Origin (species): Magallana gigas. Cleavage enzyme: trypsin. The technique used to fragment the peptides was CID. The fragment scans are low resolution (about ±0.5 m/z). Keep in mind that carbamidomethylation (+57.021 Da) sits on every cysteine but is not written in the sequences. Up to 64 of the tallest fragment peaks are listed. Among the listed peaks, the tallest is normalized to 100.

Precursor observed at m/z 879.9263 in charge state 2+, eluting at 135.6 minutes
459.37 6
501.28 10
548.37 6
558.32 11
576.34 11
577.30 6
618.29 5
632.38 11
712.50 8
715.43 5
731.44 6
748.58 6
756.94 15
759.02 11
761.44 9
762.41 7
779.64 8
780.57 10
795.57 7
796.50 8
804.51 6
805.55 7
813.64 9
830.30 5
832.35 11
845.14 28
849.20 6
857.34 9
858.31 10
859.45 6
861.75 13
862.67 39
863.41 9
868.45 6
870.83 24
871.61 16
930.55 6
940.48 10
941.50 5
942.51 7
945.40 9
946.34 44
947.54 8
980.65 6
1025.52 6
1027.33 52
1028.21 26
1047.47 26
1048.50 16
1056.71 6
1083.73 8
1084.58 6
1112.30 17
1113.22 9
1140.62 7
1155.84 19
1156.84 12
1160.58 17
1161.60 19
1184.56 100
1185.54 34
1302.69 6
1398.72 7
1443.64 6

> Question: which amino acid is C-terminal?
Residue: arginine (R).

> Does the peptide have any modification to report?
Nope.

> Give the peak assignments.
y7: 946.34
y8: 1047.47
prec-H2O 2+: 870.83
y9: 1160.58
y8 iso1: 1048.50
y4: 632.38
y6: 832.35
y3: 501.28
y5: 761.44
y7 iso1: 947.54
b7: 712.50
b8-H2O: 795.57
b10-H2O: 980.65

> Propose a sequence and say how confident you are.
{"EALDGLLTNAEMYYR": 0.90}

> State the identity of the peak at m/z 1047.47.
The peak at m/z 1047.47 is assigned to y8, which represents the last 8 residues (TNAEMYYR), charge 1+.

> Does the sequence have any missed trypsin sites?
Zero missed sites.

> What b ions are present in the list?
b7.